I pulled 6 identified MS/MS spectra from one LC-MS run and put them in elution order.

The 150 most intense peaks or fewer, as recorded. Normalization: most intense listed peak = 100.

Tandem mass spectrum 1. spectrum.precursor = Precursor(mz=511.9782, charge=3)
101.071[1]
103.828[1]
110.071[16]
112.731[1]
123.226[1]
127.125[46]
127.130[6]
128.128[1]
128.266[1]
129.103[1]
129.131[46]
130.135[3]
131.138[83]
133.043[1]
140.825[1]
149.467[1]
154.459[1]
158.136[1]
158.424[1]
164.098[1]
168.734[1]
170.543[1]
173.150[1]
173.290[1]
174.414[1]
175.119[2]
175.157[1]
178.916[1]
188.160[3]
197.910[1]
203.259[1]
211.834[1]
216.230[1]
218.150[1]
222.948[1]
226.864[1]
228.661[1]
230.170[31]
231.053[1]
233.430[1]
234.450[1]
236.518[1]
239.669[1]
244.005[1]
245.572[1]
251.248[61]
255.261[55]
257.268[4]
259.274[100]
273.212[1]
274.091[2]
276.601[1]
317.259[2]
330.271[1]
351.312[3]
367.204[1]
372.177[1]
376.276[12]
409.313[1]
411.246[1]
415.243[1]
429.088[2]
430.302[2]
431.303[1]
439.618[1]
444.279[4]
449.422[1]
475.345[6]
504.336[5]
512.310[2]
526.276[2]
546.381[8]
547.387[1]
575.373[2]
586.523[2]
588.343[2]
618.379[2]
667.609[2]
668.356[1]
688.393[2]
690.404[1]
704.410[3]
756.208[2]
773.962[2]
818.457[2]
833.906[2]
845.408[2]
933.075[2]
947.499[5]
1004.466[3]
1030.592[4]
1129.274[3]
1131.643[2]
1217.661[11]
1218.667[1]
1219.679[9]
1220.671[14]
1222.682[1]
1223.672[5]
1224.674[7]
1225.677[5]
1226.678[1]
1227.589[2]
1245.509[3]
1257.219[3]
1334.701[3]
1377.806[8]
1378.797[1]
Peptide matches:
- (+229.16)-K(+229.16)ENEAQK(+229.16) (high, 90%)
Precursor error: -0.2 ppm
Intensity explained: 37%
Backbone bonds with an ion: 6 of 6
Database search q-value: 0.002
Measured neutral mass: 1532.913 Da
Fragment annotation: 131.14 reporter | 127.13 reporter | 129.13 reporter | 230.17 cleaved tag | 376.28 y1 | 127.13 reporter | 947.50 y6 | 504.34 y2 | 1030.59 b5 | 130.14 reporter | 704.41 y4 | 575.37 y3 | 818.46 y5 | 101.07 imm(Q) | 128.13 reporter

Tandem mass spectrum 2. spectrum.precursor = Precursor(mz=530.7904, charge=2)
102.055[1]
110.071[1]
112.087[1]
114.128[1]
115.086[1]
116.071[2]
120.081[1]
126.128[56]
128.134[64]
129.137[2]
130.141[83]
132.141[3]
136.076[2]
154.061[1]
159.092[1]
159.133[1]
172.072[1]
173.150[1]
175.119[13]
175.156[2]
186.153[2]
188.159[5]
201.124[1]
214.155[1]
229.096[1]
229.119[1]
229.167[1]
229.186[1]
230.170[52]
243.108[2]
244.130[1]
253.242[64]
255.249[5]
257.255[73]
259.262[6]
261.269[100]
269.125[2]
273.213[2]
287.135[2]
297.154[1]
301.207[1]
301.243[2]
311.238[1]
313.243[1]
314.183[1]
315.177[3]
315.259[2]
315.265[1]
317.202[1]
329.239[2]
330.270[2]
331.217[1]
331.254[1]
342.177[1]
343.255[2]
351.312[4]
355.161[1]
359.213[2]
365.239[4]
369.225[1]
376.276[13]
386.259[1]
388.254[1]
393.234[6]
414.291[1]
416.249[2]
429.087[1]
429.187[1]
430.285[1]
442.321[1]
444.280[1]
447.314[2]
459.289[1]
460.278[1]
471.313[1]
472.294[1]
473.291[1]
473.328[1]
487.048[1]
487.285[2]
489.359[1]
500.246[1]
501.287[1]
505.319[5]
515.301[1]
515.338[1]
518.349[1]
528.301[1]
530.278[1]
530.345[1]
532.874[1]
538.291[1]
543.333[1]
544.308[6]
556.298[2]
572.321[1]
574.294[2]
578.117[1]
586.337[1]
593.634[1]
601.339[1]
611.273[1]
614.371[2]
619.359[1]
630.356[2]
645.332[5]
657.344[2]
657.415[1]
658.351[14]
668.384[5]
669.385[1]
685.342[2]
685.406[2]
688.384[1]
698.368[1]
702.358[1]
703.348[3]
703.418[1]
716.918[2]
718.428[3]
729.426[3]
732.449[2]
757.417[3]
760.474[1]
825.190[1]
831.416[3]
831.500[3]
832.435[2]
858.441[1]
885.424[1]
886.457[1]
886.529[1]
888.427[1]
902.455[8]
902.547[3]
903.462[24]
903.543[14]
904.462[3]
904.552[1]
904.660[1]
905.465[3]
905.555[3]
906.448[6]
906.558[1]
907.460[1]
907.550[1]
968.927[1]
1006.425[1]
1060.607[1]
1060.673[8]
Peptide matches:
- (+229.16)-WAGNVER (high, 90%)
Precursor error: -0.2 ppm
Intensity explained: 39%
Backbone bonds with an ion: 6 of 6
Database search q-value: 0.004
Measured neutral mass: 1059.566 Da
Fragment annotation: 130.14 reporter | 128.13 reporter | 126.13 reporter | 230.17 cleaved tag | 658.35 b4 | 175.12 y1 | 544.31 b3 | 645.33 y6 | 757.42 b5 | 729.43 a5 | 630.36 a4 | 416.25 b1 | 129.14 reporter | 487.29 b2 | 574.29 y5 | 287.14 y2-17 | 159.09 imm(W) | 388.25 a1 | 102.06 imm(E) | 112.09 imm(R-17) | 500.25 y4-17 | 459.29 a2 | 886.46 b6

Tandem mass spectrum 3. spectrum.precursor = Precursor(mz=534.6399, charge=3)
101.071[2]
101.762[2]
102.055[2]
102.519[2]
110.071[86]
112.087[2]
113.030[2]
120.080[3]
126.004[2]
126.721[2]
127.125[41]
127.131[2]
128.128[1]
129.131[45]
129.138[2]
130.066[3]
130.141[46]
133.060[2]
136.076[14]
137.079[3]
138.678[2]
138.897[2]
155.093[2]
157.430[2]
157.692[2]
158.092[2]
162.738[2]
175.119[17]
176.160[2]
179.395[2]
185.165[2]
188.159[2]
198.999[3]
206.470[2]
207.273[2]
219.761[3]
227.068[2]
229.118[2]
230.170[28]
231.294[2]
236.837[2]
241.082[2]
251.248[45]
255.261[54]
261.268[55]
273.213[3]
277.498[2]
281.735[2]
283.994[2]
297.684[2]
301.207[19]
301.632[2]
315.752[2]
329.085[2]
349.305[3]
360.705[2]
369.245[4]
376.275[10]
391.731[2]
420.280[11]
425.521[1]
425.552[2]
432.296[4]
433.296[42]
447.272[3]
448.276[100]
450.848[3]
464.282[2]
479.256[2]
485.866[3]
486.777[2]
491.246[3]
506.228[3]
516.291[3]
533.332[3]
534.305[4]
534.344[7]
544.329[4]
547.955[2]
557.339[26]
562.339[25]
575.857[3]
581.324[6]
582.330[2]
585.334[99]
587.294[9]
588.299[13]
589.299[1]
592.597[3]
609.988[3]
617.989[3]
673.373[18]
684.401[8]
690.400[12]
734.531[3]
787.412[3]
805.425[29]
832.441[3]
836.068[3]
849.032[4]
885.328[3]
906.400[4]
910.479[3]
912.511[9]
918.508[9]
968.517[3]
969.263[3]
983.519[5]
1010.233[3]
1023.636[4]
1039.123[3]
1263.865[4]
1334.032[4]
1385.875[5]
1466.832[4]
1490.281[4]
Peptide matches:
- (+229.16)-AFHVLDQEGK(+229.16) (very high, 99%)
Precursor error: -0.0 ppm
Intensity explained: 62%
Backbone bonds with an ion: 9 of 9
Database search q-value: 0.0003
Measured neutral mass: 1600.898 Da
Fragment annotation: 448.28 b2 | 585.33 b3 | 110.07 imm(H) | 130.14 reporter | 129.13 reporter | 433.30 y2 | 127.13 reporter | 805.43 y5 | 230.17 cleaved tag | 557.34 a3 | 562.34 y3 | 301.21 b1 | 673.37 y4-17 | 690.40 y4 | 420.28 a2 | 376.28 y1 | 918.51 y6 | 912.51 b6 | 684.40 b4 | 544.33 y3-18 | 273.21 a1 | 787.41 y5-18 | 120.08 imm(F) | 102.06 imm(E) | 101.07 imm(Q) | 127.13 reporter | 129.14 reporter | 229.12 int. LD | 128.13 reporter

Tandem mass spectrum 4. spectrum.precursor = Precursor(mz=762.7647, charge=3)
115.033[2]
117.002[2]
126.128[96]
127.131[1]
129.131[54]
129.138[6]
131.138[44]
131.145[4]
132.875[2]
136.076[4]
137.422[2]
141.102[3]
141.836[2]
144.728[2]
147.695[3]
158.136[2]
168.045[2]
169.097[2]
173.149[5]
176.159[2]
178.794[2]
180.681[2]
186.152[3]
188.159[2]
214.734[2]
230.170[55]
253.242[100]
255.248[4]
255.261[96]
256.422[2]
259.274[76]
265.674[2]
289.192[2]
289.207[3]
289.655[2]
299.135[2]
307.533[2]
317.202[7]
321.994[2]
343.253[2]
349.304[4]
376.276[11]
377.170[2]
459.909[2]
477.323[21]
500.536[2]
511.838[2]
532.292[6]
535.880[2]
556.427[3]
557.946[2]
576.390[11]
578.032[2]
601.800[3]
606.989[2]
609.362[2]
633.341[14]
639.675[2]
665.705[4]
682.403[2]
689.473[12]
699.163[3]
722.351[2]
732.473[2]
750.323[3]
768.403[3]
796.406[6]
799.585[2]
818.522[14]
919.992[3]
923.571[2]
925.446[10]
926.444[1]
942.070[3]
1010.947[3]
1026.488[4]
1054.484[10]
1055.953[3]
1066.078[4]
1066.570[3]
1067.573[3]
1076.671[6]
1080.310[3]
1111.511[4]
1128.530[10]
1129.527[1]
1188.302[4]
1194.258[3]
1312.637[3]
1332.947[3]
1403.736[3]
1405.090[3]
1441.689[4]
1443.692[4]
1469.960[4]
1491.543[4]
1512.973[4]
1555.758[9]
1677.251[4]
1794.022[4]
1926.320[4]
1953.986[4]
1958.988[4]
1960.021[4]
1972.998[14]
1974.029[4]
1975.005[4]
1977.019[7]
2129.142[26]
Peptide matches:
- (+229.16)-STNTYEEGK(+229.16)ELVTK(+229.16) (very high, 99%)
Precursor error: -0.0 ppm
Intensity explained: 42%
Backbone bonds with an ion: 12 of 13
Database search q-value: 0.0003
Measured neutral mass: 2285.272 Da
Fragment annotation: 126.13 reporter | 230.17 cleaved tag | 129.13 reporter | 131.14 reporter | 477.32 y2 | 633.34 b4 | 818.52 y5 | 689.47 y4 | 576.39 y3 | 376.28 y1 | 925.45 b6 | 1054.48 b7 | 317.20 b1 | 532.29 b3 | 796.41 b5 | 129.14 reporter | 1111.51 b8 | 131.15 reporter | 136.08 imm(Y) | 1026.49 a7 | 289.21 a1 | 768.40 a5 | 926.44 b6+i | 127.13 reporter

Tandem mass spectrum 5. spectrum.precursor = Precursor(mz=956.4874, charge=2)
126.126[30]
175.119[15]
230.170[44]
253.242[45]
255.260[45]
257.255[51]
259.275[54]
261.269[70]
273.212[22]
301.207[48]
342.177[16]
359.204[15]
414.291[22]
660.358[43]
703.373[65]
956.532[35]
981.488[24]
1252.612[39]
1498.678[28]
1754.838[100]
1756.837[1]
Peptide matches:
- (+229.16)-AIMDYTGIDGSVTPSR (high, 90%)
Precursor error: -0.4 ppm
Intensity explained: 51%
Backbone bonds with an ion: 7 of 15
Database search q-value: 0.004
Measured neutral mass: 1910.960 Da
Fragment annotation: 703.37 y7 | 301.21 b1 | 230.17 cleaved tag | 660.36 b4 | 1252.61 y12 | 126.13 reporter | 1498.68 y14 | 981.49 b7 | 414.29 b2 | 273.21 a1 | 342.18 y3-17 | 359.20 y3 | 175.12 y1

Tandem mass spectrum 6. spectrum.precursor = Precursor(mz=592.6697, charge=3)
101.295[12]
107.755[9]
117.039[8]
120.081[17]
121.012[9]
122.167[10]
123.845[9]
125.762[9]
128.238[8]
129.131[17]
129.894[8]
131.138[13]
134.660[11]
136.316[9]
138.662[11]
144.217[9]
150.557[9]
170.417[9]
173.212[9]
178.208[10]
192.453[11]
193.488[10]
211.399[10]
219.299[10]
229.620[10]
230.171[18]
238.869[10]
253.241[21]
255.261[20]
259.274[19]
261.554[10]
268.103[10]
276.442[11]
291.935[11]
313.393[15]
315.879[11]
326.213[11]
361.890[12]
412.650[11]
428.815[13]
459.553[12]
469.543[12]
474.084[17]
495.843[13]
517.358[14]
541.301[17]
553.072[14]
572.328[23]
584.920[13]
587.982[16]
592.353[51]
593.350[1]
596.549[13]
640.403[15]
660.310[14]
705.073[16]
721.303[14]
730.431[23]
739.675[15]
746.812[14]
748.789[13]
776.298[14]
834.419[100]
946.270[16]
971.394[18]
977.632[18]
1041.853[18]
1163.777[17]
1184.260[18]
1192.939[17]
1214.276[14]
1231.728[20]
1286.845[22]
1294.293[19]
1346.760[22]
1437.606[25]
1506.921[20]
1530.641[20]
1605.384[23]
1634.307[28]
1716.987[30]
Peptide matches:
- (+229.16)-VENFDLVPQEK(+229.16) (high, 90%)
Precursor error: +0.1 ppm
Intensity explained: 17%
Backbone bonds with an ion: 3 of 10
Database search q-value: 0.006
Measured neutral mass: 1774.987 Da
Fragment annotation: 834.42 b5 | 572.33 b3 | 730.43 y4 | 230.17 cleaved tag | 120.08 imm(F) | 129.13 reporter | 131.14 reporter

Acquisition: Derived from Mytilus galloprovincialis. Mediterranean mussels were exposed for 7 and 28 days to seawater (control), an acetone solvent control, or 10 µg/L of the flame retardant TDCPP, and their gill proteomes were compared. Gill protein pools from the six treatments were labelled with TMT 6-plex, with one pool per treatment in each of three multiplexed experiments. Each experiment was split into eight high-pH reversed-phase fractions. Experimental condition: run type: fraction series; material: gills; mixed conditions: control, solvent control (acetone) and TDCPP 10 µg/L at 7 and 28 days; extract: high pH reversed-phase peptide fraction; fraction: fraction 4. The proteins underwent trypsin digestion. MS/MS acquired on LTQ Orbitrap Elite.